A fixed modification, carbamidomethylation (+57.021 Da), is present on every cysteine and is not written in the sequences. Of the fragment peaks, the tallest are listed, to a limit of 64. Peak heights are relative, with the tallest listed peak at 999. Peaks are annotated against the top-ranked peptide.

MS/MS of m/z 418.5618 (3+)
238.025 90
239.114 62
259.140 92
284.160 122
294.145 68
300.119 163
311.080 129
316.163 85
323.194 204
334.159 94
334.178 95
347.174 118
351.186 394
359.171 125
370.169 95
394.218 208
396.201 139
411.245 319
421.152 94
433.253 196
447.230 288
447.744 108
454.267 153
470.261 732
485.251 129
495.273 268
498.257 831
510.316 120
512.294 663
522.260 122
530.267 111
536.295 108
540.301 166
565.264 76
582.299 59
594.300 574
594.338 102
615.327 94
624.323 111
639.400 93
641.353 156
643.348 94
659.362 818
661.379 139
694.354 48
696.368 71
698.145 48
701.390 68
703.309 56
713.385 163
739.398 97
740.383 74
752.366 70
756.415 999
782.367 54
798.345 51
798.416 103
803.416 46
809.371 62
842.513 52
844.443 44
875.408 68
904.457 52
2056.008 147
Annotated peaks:
239.114 internal TH
323.194 a3
334.159 b3-NH3
351.186 b3
394.218 y3-NH3
411.245 y3
470.261 a4
485.251 internal FTHV
498.257 b4
512.294 y4
582.299 internal PFTHV
641.353 y5-H2O
659.362 y5
756.415 y6
Ranked matches:
#1 RGHFPFTHVR - 0.99
PTMs: none
Formula: C58H84N20O12
Calculated mass: 1252.6578 Da
Explained intensity: 50%
Backbone bonds with an ion: 5 of 9
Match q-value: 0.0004
Source protein: Adapter molecule crk (Crk, Q64010)
Protein positions: 283-292
Neutral mass: 1252.664 Da
Order not shown by the fragments: R1-H3, H8-R10

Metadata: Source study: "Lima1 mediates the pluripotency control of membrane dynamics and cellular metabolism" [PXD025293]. The sample analysed here came from Mus musculus. Peptides were produced with trypsin as the protease. The instrument in this experiment was timsTOF Pro. Charge deconvolution was applied to those fragments whose charge was readable.